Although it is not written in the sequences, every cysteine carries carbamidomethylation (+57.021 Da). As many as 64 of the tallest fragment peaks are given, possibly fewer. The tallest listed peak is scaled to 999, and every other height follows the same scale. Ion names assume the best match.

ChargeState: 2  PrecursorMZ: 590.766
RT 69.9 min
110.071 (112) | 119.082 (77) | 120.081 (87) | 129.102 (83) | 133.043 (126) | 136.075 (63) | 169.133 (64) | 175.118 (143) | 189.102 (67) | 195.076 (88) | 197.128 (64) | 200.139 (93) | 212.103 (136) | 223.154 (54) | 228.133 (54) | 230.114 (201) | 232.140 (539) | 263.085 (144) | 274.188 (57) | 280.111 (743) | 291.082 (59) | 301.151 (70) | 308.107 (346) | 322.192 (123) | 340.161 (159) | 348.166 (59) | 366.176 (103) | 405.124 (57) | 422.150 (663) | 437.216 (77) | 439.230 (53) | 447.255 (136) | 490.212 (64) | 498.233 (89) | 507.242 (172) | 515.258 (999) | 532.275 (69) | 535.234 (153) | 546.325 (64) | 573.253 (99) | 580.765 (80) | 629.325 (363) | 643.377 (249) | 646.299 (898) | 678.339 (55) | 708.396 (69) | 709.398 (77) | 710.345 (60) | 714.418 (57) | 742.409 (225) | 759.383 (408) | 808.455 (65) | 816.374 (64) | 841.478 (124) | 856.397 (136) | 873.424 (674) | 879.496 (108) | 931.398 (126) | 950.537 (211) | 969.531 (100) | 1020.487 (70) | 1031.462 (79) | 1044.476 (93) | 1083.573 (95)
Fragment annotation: y1 +R at 175.118, y2 +G at 232.140, y5 +PAD at 515.258, y6 +M at 646.299, y7 +I at 759.383, y8 +N at 873.424, y8++ at 437.216, y9 +F at 1020.487, b2 +CF at 308.107, b3 +N at 422.150, b4 +I at 535.234, y5-NH3 at 498.233, y8-NH3 at 856.397, b3-NH3 at 405.124, a1 at 133.043, a2 at 280.111, a4 at 507.242, int. NI-CO at 200.139, int. NI at 228.133, imm F at 120.081
Leading candidate: CFNIMPADGR
Conf.: almost certain, 99%
Other possibilities: nothing close
Modifications: only the fixed ones
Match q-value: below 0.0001
Protein match: Hydroxymycolate synthase MmaA4 (mmaA4, Q79FX8)
Residues: 163-172
Organism: Mycobacterium tuberculosis
Neutral mass: 1179.517 Da
Order not fixed by the main ion series: P6-D8

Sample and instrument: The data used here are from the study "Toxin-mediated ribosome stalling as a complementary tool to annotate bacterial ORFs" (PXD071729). Organism of origin: Mycobacterium tuberculosis H37Rv. For digestion, trypsin was used. The mass spectrometer was Orbitrap Eclipse.